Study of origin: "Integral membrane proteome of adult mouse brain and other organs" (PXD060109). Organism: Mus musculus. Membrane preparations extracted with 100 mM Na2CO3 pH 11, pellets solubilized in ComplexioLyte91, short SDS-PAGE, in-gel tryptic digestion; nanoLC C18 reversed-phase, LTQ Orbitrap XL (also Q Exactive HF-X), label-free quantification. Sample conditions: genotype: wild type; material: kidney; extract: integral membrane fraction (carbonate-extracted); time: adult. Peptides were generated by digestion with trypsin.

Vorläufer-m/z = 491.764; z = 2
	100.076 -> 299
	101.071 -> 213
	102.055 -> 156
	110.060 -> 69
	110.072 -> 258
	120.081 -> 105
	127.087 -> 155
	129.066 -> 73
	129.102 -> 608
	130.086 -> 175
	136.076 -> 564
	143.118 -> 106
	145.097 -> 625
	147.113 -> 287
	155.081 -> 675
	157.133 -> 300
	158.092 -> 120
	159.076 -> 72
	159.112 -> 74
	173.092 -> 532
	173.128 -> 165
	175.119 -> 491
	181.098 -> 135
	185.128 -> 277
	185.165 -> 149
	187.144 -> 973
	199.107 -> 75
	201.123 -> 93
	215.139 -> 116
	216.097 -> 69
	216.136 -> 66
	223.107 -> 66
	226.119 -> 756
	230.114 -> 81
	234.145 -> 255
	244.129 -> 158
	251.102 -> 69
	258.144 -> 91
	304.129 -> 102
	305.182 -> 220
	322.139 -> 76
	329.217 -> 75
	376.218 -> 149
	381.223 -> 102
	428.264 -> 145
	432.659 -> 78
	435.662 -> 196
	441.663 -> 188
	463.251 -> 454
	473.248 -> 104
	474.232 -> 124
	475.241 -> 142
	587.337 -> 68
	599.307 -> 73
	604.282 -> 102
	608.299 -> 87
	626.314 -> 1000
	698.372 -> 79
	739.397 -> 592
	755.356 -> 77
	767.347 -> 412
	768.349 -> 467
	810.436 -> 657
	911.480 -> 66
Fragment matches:
129.102,y1-H2O
130.086,y1-NH3
136.076,imm(Y)
145.097,a2
147.113,y1
155.081,b2-H2O
157.133,int. AL-CO
159.076,int. SA
173.092,b2
185.128,int. AL
216.136,a3
223.107,int. YS-CO
226.119,b3-H2O
230.114,int. SAA
234.145,y2
244.129,b3
251.102,int. YS
304.129,int. YSA-H2O
305.182,y3
322.139,int. YSA
376.218,y4
463.251,y5
608.299,y6-H2O
626.314,y6
739.397,y7
810.436,y8
911.480,y9
First choice: ATALYSAASK [almost certain]
Modifications: none; Theoretical neutral mass: 981.5131 Da; Matched intensity: 58%; Backbone bonds with an ion: 9 of 9; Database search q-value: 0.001; Neutral mass: 981.513 Da